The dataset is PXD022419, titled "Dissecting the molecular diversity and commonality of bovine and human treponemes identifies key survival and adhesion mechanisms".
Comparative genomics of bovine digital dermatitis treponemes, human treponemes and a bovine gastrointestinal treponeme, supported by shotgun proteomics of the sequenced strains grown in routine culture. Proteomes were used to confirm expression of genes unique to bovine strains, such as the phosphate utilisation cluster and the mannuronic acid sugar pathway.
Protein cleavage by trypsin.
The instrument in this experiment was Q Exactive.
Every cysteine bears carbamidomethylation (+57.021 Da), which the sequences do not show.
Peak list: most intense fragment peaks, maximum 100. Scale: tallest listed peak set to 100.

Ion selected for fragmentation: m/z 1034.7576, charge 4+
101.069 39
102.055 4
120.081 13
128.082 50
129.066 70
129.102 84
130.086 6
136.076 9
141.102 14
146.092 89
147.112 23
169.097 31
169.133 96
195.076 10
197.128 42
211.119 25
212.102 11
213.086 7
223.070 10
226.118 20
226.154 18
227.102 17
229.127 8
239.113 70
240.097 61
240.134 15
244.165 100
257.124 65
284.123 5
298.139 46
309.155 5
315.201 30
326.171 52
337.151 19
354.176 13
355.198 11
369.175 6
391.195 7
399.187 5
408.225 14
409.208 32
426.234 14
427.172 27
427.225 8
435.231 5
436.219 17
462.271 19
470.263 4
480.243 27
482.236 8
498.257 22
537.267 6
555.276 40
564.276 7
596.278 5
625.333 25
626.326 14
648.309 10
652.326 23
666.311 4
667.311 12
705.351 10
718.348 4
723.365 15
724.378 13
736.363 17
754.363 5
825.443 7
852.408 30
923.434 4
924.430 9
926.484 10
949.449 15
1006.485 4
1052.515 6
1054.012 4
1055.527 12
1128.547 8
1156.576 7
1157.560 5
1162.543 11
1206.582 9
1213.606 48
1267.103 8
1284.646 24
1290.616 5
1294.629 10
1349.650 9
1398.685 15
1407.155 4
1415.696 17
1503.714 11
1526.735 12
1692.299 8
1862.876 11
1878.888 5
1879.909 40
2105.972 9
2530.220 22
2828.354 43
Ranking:
1) QQPVETAPAEEKPAEPEKAPEPQQQNAGTETTVYFAPK 0.99
Elemental formula: C181H279N47O64; Theoretical neutral mass: 4135.0022 Da; Share of listed intensity explained: 57%; Bond coverage: 19 of 37; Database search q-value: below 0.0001; Source protein: OmpA-like domain-containing protein (HMPREF9195_00102, A0AA87TFZ3); Protein positions: 35-72; Neutral mass: 4135.001 Da; Order not shown by the fragments: V4-A7, P8-K12, P13-A19, P20-E21, P22-Q24, T32-V33
Ions assigned:
a1	101.069
E immonium	102.055
F immonium	120.081
y1-H2O	129.102
y1-NH3	130.086
Y immonium	136.076
y1	147.112
y2-H2O	226.154
a2	229.127
b2-H2O	239.113
b2-NH3	240.097
int APA	240.134
y2	244.165
b2	257.124
int PAE	298.139
y3	315.201
int PVE	326.171
b3-NH3	337.151
b3	354.176
int EKP	355.198
int APAE	369.175
int ETAP	399.187
int EKPA	426.234
b4-H2O	435.231
b4-NH3	436.219
y4	462.271
int PQQQ	482.236
int PVETA	498.257
int PAEEK	555.276
b5-H2O	564.276
int PQQQN	596.278
y5	625.333
int PAEEKP	652.326
b6-NH3	666.311
int PQQQNA	667.311
b7-H2O	736.363
b7	754.363
y7	825.443
y8	926.484
y9	1055.527
y10	1156.576
b11-H2O	1162.543
y11	1213.606
y12	1284.646
b12-H2O	1290.616
y13	1398.685
y14	1526.735
y17-NH3	1862.876
y17	1879.909
y19	2105.972
y26	2828.354